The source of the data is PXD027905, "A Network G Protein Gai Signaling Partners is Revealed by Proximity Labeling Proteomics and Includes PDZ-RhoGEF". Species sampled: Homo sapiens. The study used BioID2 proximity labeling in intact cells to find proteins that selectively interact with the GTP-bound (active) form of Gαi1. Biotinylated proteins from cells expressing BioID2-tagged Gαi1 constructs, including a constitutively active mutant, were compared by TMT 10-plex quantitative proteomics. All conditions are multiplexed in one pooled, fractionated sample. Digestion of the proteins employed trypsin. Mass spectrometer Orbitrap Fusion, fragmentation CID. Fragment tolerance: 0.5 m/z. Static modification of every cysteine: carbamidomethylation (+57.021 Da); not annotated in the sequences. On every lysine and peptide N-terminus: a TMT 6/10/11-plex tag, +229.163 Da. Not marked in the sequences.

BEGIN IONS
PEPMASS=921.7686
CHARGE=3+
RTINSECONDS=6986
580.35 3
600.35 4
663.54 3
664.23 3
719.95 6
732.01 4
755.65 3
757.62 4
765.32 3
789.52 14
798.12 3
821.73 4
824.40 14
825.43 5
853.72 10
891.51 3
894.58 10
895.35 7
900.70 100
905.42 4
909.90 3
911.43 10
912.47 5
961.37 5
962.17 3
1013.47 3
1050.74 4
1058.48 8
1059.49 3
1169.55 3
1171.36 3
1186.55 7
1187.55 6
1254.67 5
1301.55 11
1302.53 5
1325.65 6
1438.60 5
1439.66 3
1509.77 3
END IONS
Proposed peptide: AM[Oxidation]TDTFTLQAHDQFSPFSSSSGR (confident)
Modified residues: oxidation on M2
Elemental formula: C116[13C]4H180N31[15N]O41S
Explained intensity: 47%
Protein: Methylcrotonoyl-CoA carboxylase subunit alpha, mitochondrial (MCCC1, Q96RQ3)
Location: 521-543
Species: Homo sapiens
Stretches of unproven order: A1-D4, L8-Q9, P16-F17, S18-R23
What each peak is: y6 (580.35), b4 (664.23), y13(2+) (719.95), b11(2+) (732.01), b5 (765.32), b12(2+) (789.52), y8 (824.40), y8 M+1 (825.43), b13(2+) (853.72), y9 (911.43), b6 (912.47), b7 (1013.47), y10 (1058.48), y10 M+1 (1059.49), y11-17 (1169.55), y11 (1186.55), y11 M+1 (1187.55), b9 (1254.67), y12 (1301.55), y12 M+1 (1302.53), b10 (1325.65), y13 (1438.60), y13 M+1 (1439.66), y14 (1509.77)